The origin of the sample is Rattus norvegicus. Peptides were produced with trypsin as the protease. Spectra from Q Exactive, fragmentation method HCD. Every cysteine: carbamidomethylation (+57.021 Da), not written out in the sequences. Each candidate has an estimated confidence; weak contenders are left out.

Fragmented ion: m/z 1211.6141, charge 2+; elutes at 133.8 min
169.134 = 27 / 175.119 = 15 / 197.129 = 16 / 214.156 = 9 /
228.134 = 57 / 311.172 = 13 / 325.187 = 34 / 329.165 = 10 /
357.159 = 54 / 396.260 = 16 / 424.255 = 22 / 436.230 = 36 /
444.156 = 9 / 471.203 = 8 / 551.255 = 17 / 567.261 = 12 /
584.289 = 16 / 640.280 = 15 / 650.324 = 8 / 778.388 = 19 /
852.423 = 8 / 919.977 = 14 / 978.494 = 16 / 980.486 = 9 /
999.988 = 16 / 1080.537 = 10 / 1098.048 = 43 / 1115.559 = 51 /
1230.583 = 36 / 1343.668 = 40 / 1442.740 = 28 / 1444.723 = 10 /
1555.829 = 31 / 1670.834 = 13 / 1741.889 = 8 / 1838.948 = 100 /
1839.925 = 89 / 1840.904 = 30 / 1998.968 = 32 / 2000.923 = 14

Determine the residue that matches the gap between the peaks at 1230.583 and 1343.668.
gap=113.085; residue=leucine or isoleucine (L/I); residue mass=113.084

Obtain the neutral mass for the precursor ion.
2421.214 Da; that is (m/z − 1.00728) times 2.

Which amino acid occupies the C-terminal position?
The residue is arginine (R).

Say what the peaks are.
* 1838.948 = y16
* 228.134 = b2
* 357.159 = internal PVC
* 1115.559 = y9
* 1098.048 = y19²⁺
* 1343.668 = y11
* 436.230 = y3
* 1230.583 = y10
* 325.187 = b3
* 1998.968 = y17
* 1555.829 = y13
* 1442.740 = y12
* 169.134 = internal PV-CO
* 424.255 = b4
* 778.388 = y6
* 551.255 = y4
* 197.129 = internal PV
* 584.289 = b5
* 396.260 = a4
* 999.988 = y17²⁺
* 978.494 = y8
* 175.119 = y1
* 640.280 = internal PVCPAD
* 919.977 = y16²⁺
* 311.172 = internal NPV
* 1670.834 = y14
* 567.261 = b5-NH3
* 1444.723 = b13
* 980.486 = b9
* 444.156 = internal CPAD
* 650.324 = y5
* 1741.889 = y15
* 471.203 = internal NPVC

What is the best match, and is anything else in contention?
* INPVCPADLVIDHSIQVDFNR - 99%

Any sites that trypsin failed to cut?
No missed cleavages.

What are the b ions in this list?
b2, b3, b4, b5, b9 and b13.